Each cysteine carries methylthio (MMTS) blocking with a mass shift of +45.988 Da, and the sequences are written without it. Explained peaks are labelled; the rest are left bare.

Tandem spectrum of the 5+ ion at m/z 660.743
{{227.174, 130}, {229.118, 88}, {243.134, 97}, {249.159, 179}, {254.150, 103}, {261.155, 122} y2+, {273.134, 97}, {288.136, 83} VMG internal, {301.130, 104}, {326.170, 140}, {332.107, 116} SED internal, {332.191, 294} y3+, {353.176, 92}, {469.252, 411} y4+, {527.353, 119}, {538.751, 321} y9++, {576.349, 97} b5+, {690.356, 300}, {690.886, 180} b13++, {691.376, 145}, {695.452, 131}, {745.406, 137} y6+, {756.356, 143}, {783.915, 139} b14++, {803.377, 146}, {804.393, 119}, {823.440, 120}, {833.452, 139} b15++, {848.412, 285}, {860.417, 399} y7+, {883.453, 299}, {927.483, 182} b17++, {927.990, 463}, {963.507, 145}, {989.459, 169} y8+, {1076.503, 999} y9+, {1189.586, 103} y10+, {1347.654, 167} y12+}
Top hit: KYGVKPIGTVAHEWVMGVASISEDYLHANK
Assignment confidence: probable, 90%
Next best: none
Modifications: none
Calculated mass: 3298.6809 Da
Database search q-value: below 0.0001
Protein: Nicotinate phosphoribosyltransferase (NPT1, P39683)
Order taken from the database: K1-K5, P6-E13, M16-G17, A19-S20, Y25-L26, N29-K30

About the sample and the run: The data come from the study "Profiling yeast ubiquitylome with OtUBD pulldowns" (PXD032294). Source species: Saccharomyces cerevisiae. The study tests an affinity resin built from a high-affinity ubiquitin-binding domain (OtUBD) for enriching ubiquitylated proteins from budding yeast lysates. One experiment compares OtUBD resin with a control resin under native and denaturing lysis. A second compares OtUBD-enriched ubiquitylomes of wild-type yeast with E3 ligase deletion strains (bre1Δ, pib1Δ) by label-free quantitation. Digestion enzyme: trypsin. For these measurements the instrument was Q Exactive.